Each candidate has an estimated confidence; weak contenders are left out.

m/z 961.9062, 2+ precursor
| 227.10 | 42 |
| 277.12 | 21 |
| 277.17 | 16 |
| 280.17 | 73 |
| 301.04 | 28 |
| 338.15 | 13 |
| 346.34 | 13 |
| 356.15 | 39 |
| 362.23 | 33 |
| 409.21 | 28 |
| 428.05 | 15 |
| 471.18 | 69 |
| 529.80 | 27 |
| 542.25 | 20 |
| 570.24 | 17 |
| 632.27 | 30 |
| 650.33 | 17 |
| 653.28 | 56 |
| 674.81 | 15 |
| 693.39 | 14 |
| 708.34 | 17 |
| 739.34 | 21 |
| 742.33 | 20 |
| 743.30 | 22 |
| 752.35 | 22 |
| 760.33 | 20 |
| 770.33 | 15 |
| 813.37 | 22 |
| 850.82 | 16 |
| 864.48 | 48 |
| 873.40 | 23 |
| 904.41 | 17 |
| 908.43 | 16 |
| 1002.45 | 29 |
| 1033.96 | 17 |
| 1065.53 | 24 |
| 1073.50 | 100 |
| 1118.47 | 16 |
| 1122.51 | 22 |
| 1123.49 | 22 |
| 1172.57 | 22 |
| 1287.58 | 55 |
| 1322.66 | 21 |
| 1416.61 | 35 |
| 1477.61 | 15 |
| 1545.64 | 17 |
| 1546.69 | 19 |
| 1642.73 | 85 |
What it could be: {"S(ph)LPEEDVAEIQHAEEF": 0.99}
Elemental formula: C80H120N19O34P; Theoretical neutral mass: 1921.7983 Da; Share of listed intensity explained: 65%; Organism: Homo sapiens; Measured neutral mass: 1921.798 Da; Residues whose order the peaks leave open: S1-L2, H12-F16
Matched peaks:
1073.50,y9
1642.73,y14
280.17,b3-H3PO4
471.18,int. PEED
653.28,b6-H3PO4
1287.58,y11
227.10,int. PE
356.15,int. PEE
1416.61,y12
632.27,y5
1002.45,y8
409.21,b4-H3PO4
1065.53,b10-H3PO4
873.40,y7
752.35,b7-H3PO4
1172.57,y10
813.37,y14-NH3 2+
743.30,y6-NH3
277.12,y2-H2O
742.33,y6-H2O
760.33,y6
570.24,int. PEEDV
1545.64,y13
338.15,int. HAE

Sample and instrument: Taxonomy: Homo sapiens. Enzymatic digestion was performed using trypsin. Instrument | Q Exactive HF-X. Fragments with a clear isotope pattern were recalculated as singly charged ions.